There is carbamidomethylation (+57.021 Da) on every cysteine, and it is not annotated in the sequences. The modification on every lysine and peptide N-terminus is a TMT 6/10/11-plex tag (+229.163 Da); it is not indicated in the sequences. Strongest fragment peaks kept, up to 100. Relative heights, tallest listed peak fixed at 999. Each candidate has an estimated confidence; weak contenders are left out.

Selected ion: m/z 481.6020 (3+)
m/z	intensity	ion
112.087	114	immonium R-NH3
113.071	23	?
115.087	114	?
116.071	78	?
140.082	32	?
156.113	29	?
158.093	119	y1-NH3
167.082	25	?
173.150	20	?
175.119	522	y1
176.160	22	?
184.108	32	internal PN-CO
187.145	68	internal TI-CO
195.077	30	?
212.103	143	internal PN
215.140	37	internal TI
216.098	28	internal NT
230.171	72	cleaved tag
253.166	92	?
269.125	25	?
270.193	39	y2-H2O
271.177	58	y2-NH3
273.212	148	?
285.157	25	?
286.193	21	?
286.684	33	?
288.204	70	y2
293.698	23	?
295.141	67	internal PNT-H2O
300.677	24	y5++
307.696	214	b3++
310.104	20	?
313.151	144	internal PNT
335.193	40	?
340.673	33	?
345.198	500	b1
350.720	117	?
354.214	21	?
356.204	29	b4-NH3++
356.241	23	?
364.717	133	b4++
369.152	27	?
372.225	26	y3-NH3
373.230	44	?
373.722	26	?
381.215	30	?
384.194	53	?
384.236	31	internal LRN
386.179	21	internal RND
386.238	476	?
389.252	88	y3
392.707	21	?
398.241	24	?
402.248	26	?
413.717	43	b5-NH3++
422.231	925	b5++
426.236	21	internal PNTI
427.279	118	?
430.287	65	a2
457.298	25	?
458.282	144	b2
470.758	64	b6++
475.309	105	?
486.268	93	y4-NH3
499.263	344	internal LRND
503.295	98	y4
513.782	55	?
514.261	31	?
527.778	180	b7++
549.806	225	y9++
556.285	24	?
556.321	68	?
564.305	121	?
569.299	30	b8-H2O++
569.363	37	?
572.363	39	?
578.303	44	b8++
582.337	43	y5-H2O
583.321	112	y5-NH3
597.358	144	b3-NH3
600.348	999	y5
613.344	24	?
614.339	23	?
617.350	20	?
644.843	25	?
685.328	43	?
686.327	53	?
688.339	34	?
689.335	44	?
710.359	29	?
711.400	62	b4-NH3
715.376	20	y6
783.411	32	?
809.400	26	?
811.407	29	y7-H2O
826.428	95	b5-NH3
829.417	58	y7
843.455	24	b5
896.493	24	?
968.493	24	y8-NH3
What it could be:
1) DLRNDPNTIR | 0.99
Mods: only the fixed ones
Molecular formula: C57[13C]4H104N19[15N]O20
Calculated monoisotopic mass: 1441.7840 Da
Precursor error: +0.1 ppm
Share of listed intensity explained: 70%
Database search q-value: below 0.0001
From protein: Ras-like GTP-binding protein Rho1 (Rho1, P48148)
Protein positions: 120-129
Organism: Drosophila melanogaster
Neutral mass: 1441.784 Da

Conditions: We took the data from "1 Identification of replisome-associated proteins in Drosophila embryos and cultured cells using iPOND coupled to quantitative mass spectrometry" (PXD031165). The sample was prepared from Drosophila melanogaster. The sample: extract: iPOND streptavidin pull-down of EdU-labelled nascent chromatin; multiplexed conditions: EdU pulse and thymidine chase replicates. For digestion, trypsin was used. Acquired with HCD fragmentation.